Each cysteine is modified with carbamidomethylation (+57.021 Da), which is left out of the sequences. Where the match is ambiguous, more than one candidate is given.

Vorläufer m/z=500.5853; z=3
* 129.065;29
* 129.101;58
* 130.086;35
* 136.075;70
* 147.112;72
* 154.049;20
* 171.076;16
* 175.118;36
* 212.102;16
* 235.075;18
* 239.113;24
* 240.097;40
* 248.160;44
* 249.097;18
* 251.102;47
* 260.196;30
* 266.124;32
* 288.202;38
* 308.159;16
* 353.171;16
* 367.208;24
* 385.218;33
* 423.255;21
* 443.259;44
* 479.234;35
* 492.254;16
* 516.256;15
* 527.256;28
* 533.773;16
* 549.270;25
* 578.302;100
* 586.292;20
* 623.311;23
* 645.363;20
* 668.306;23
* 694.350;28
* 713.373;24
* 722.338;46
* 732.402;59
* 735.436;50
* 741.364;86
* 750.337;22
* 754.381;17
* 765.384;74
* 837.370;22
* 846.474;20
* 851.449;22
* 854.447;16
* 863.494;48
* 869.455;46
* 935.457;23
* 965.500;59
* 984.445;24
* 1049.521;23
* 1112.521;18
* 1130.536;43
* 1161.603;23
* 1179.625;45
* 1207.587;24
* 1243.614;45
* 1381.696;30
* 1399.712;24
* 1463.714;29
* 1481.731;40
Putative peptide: QQLM[Oxidation]NHSFIHTK (almost certain)
Mods: oxidation on M4; Theoretical neutral mass: 1498.7351 Da; Backbone bonds with an ion: 9 of 11; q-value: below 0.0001; Source protein: Uncharacterized protein (g.37650, A0A1B6GP07); Protein positions: 119-130; Order not shown by the fragments: F8-I9
Annotated peaks: y1-H2O = 129.10, y1-NH3 = 130.09, y1 = 147.11, b2-H2O = 239.11, b2-NH3 = 240.10, y2 = 248.16, y3-H2O = 367.21, y3 = 385.22, y8(2+) = 492.25, y5 = 645.36, b11-H2O(2+) = 668.31, y6 = 732.40, b6-H2O = 750.34, b7-H2O = 837.37, y7-H2O = 851.45, y7 = 869.46, y8-H2O = 965.50, y9-H2O = 1112.52, y9 = 1130.54, y10-CH4SO = 1179.63, y10 = 1243.61
Further peaks fit a co-eluting peptide: HQVNVYLK [z=2] - y2 = 260.20, b2 = 266.12, y3 = 423.26, b4 = 479.23, b5 = 578.30, y6 = 735.44, b6 = 741.36, b7 = 854.45, y7 = 863.49

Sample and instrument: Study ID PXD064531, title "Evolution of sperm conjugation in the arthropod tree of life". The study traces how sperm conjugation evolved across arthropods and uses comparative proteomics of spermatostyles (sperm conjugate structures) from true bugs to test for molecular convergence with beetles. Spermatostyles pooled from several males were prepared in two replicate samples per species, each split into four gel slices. The peptides result from digestion with trypsin. For these measurements the instrument was Orbitrap Fusion Lumos.